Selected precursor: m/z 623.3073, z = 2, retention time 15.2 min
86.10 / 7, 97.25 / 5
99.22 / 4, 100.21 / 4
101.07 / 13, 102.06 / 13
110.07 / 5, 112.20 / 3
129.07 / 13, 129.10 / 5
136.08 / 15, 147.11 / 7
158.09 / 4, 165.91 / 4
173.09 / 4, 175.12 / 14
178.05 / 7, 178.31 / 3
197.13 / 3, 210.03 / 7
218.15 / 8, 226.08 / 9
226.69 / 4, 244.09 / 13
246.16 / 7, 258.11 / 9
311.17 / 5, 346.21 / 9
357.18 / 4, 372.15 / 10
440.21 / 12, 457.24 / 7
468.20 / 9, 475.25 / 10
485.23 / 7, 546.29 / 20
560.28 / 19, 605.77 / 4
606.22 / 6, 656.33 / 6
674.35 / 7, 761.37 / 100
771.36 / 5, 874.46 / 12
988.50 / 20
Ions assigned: 147.11: y1 +K; 218.15: y2 +A; 346.21: y3 +Q; 475.25: y4 +E; 546.29: y5 +A; 674.35: y6 +Q; 761.37: y7 +S; 874.46: y8 +I; 988.50: y9 +N; 129.07: b2 +GA; 258.11: b3 +E; 372.15: b4 +N; 485.23: b5 +I; 771.36: b8 +SQA; 129.10: y1-H2O; 457.24: y4-H2O; 656.33: y6-H2O; 468.20: b5-NH3; 101.07: a2; 226.08: int(EN-H2O); 244.09: int(EN); 86.10: immonium L/I; 102.06: immonium E
Rank 1: GAENISQAEQAK
Posterior probability: 0.99
Mods: none | Elemental formula: C50H84N16O21 | Theoretical neutral mass: 1244.5997 Da | Mass error: +0.3 ppm | Share of listed intensity explained: 69% | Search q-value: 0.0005 | Neutral mass: 1244.600 Da

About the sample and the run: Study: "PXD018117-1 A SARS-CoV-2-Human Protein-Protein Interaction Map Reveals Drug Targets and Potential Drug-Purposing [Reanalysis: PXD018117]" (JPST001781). Digest: trypsin. Instrument of acquisition: Q Exactive Plus.